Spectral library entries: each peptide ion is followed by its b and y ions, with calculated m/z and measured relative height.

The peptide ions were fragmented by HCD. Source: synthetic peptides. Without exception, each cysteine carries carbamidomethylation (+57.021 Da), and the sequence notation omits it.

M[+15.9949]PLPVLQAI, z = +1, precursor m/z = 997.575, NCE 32
132.102 4 y_1
245.095 60 b_2
331.198 16 y_3
358.180 85 b_3
444.282 14 y_4
455.232 12 b_4
554.301 37 b_5
640.403 100 y_6
667.385 23 b_6
753.487 10 y_7
795.443 9 b_7
866.480 11 b_8

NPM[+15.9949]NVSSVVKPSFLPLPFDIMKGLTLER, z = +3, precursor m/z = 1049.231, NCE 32
175.119 27 y_1
212.103 15 b_2
304.162 3 y_2
359.138 20 b_3
408.751 5 y_7^2+
417.246 15 y_3
473.181 19 b_4
518.293 6 y_4
572.250 38 b_5
588.326 5 y_10^2+
659.282 5 b_6
688.399 38 y_6
710.387 100 y_12^2+
746.314 4 b_7
807.421 6 b_15^2+
815.455 30 y_14^2+
816.494 28 y_7
845.382 12 b_8
871.997 6 y_15^2+
944.451 14 b_9
945.531 11 y_16^2+
947.534 25 y_8
1037.574 27 y_18^2+
1060.618 20 y_9
1101.621 12 y_19^2+
1175.645 10 y_10
1244.206 7 y_22^2+
1287.722 22 y_23^2+
1322.714 14 y_11
1394.277 5 y_25^2+
1419.766 89 y_12
1421.766 17 b_26^2+
1532.850 12 y_13
1629.903 54 y_14

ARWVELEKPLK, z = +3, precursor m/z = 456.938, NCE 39
147.113 44 y_1
207.616 3 b_3^2+
228.146 52 b_2
260.197 26 y_2
357.250 100 y_3
414.225 37 b_3
513.293 57 b_4
555.309 4 b_9^2+
642.336 92 b_5
755.420 14 b_6
884.462 17 b_7
1012.557 13 b_8

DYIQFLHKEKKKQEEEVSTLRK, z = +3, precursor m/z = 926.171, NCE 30
147.113 9 y_1
279.098 94 b_2
303.214 6 y_2
392.182 48 b_3
416.298 6 y_3
517.346 6 y_4
520.240 25 b_4
604.378 30 y_5
609.820 11 y_10^2+
651.846 6 b_10^2+
667.309 28 b_5
673.867 63 y_11^2+
703.446 32 y_6
715.893 31 b_11^2+
737.915 36 y_12^2+
779.941 54 b_12^2+
801.962 36 y_13^2+
832.489 32 y_7
843.970 29 b_13^2+
866.484 35 y_14^2+
908.491 33 b_14^2+
917.452 30 b_7
930.531 52 y_15^2+
961.531 32 y_8
973.013 22 b_15^2+
999.061 100 y_16^2+
1037.534 16 b_16^2+
1045.547 18 b_8
1055.603 57 y_17^2+
1087.068 15 b_17^2+
1090.574 47 y_9
1129.137 78 y_18^2+
1174.589 13 b_9
1193.166 44 y_19^2+
1218.632 40 y_10
1346.727 14 y_11

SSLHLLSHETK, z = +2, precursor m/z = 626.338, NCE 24
147.113 6 y_1
248.160 75 y_2
377.203 11 y_3
425.214 56 b_4
438.240 4 b_8^2+
482.764 100 y_8^2+
514.262 23 y_4
538.298 71 b_5
539.306 68 y_9^2+
553.285 36 b_10^2+
582.822 23 y_10^2+
601.294 58 y_5
651.382 34 b_6
714.378 82 y_6
738.414 14 b_7
827.462 72 y_7
875.473 14 b_8
964.521 38 y_8
1004.516 54 b_9
1105.564 20 b_10

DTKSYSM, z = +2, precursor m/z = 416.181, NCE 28
150.058 100 y_1
217.082 9 b_2
237.090 34 y_2
345.177 4 b_3
432.209 11 b_4
595.272 7 b_5
615.281 25 y_5
682.304 5 b_6

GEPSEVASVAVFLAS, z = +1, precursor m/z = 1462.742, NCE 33
500.199 51 b_5
599.267 56 b_6
670.304 100 b_7
757.336 61 b_8
856.405 33 b_9
927.442 56 b_10
1026.510 32 b_11

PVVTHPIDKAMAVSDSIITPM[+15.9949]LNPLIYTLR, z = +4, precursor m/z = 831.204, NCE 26
175.119 4 y_1
197.128 6 b_2
288.203 2 y_2
296.197 3 b_3
389.251 6 y_3
397.245 3 b_4
438.271 27 y_7^2+
494.285 2 b_9^2+
495.293 5 y_8^2+
521.273 1 b_15^3+
529.803 3 b_10^2+
534.303 10 b_5
550.284 4 b_16^3+
551.835 1 y_9^2+
552.314 21 y_4
587.978 4 b_17^3+
595.324 3 b_11^2+
625.352 1 y_10^2+
625.673 3 b_18^3+
630.842 7 b_12^2+
631.356 4 b_6
659.356 17 b_19^3+
665.398 16 y_5
673.879 100 y_11^2+
680.376 15 b_13^2+
691.706 1 b_20^3+
723.892 4 b_14^2+
724.403 19 y_12^2+
740.718 3 b_21^3+
744.440 2 b_7
778.482 5 y_6
781.406 8 b_15^2+
816.427 11 b_23^3+
824.922 22 b_16^2+
848.778 1 b_24^3+
859.467 3 b_8
875.535 66 y_7
881.464 24 b_17^2+
886.473 1 b_25^3+
938.006 20 b_18^2+
938.516 19 y_16^2+
987.562 1 b_9
988.530 32 b_19^2+
1058.599 1 b_10
1102.662 6 y_9
1110.574 5 b_21^2+
1167.116 2 b_22^2+
1168.124 1 y_21^2+
1189.640 1 b_11
1224.137 4 b_23^2+
1249.697 2 y_10
1260.677 3 b_12
1346.750 16 y_11
1359.745 2 b_13
1447.798 3 y_12

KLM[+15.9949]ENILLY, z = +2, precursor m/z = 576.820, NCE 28
182.081 49 y_1
242.186 1 b_2
295.165 37 y_2
316.657 2 b_5^2+
373.199 8 b_6^2+
389.222 2 b_3
408.249 1 y_3
429.741 9 b_7^2+
486.283 1 b_8^2+
518.264 1 b_4
632.307 9 b_5
745.391 82 b_6
858.475 100 b_7
971.559 41 b_8

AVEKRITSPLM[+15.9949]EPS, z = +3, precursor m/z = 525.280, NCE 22
106.050 3 y_1
171.113 2 b_2
203.103 85 y_2
300.155 1 b_3
332.145 5 y_3
349.221 1 b_6^2+
399.745 1 b_7^2+
443.261 1 b_8^2+
479.181 1 y_4
491.788 1 b_9^2+
548.330 9 b_10^2+
621.847 21 b_11^2+
637.842 1 y_11^2+
686.369 100 b_12^2+
689.317 1 y_6
697.436 1 b_6
702.364 1 y_12^2+
734.895 1 b_13^2+
798.483 1 b_7
885.515 1 b_8
1095.652 1 b_10

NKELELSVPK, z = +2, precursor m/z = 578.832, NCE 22
147.113 2 y_1
243.145 40 b_2
244.166 76 y_2
343.234 6 y_3
372.188 26 b_3
430.266 8 y_4
485.272 9 b_4
521.811 24 y_9^2+
543.350 13 y_5
614.314 11 b_5
672.393 17 y_6
727.398 7 b_6
785.477 42 y_7
814.430 6 b_7
913.499 45 b_8
914.519 100 y_8

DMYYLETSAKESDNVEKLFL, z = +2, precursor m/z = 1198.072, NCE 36
132.102 1 y_1
247.075 56 b_2
279.170 9 y_2
392.254 1 y_3
410.138 100 b_3
520.349 14 y_4
573.201 27 b_4
649.392 4 y_5
686.285 10 b_5
748.460 1 y_6
767.324 1 b_13^2+
790.912 1 y_14^2+
815.328 7 b_6
824.346 1 b_14^2+
862.503 1 y_7
873.880 1 b_15^2+
911.975 1 y_16^2+
916.376 3 b_7
993.507 1 y_17^2+
1003.408 1 b_8
1058.991 7 b_18^2+
1064.562 1 y_9
1074.445 1 b_9
1075.039 1 y_18^2+
1132.525 2 b_19^2+
1193.605 1 y_10
1321.700 1 y_11
1331.582 1 b_11
1392.737 1 y_12

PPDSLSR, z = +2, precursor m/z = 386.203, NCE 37
175.119 100 y_1
262.151 2 y_2
375.235 16 y_3
462.267 11 y_4
577.294 7 y_5
674.347 84 y_6